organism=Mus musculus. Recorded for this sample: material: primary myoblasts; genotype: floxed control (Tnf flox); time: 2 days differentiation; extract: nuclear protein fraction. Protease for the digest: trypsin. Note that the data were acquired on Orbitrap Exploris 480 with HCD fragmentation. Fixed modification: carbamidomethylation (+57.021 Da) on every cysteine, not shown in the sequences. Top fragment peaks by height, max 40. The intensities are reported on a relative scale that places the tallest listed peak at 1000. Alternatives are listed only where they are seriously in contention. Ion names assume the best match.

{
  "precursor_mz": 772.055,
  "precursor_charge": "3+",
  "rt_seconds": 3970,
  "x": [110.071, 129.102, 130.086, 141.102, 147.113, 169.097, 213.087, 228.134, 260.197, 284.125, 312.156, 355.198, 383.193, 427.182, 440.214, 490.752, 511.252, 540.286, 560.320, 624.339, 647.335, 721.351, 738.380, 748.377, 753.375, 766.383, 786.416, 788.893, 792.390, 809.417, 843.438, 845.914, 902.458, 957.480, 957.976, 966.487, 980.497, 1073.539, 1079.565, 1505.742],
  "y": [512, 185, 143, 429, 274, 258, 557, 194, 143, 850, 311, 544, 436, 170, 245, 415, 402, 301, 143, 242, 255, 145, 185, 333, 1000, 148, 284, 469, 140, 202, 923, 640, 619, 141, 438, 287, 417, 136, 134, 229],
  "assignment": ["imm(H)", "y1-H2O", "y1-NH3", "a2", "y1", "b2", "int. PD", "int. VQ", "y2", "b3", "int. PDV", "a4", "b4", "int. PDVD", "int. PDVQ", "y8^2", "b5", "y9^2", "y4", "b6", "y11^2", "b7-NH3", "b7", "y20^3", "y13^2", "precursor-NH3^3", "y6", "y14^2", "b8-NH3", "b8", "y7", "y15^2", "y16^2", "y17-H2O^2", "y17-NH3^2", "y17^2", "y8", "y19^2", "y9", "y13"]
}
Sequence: APDVQLNAPDVDVHGPEWNLK
P(correct): 0.99
Other possibilities: none in contention
Elemental formula: C103H156N28O33
Calculated monoisotopic mass: 2313.1390 Da
Intensity explained: 100%
Bond coverage: 16 of 20
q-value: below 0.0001
Stretches of unproven order: P9-D10, V11-D12, P16-E17, W18-N19